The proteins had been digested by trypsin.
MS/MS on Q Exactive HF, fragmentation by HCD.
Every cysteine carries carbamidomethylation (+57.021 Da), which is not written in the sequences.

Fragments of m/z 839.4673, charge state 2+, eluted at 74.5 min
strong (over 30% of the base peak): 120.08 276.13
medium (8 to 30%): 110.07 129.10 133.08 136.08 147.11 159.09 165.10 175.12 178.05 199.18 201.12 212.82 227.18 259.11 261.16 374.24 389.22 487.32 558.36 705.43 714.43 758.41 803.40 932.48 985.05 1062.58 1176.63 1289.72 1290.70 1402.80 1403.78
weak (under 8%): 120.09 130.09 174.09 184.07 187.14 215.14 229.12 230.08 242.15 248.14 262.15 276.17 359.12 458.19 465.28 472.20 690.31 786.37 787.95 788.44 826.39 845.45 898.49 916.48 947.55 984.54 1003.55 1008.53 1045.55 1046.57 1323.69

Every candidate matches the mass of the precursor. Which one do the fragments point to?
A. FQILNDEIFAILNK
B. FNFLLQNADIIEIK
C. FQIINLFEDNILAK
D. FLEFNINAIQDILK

Select A (FQILNDEIFAILNK). Compare the matched b and y ions: 13 for A, 1 for B, 8 for C and 3 for D.

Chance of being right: 99%
Annotation:
| m/z | ion |
|---|---|
| 147.11 | y1 |
| 261.16 | y2 |
| 374.24 | y3 |
| 487.32 | y4 |
| 558.36 | y5 |
| 705.43 | y6 |
| 947.55 | y8 |
| 1062.58 | y9 |
| 1176.63 | y10 |
| 1289.72 | y11 |
| 1402.80 | y12 |
| 276.13 | b2 |
| 389.22 | b3 |
| 129.10 | y1-H2O |
| 130.09 | y1-NH3 |
| 465.28 | y8-H2O 2+ |
| 1045.55 | y9-NH3 |
| 259.11 | b2-NH3 |
| 248.14 | a2 |
| 199.18 | internal-IL-CO |
| 227.18 | internal-IL |
| 230.08 | internal-ND |
| 242.15 | internal-QI |
| 359.12 | internal-NDE |
| 472.20 | internal-LNDE |
| 120.08 | imm(F) |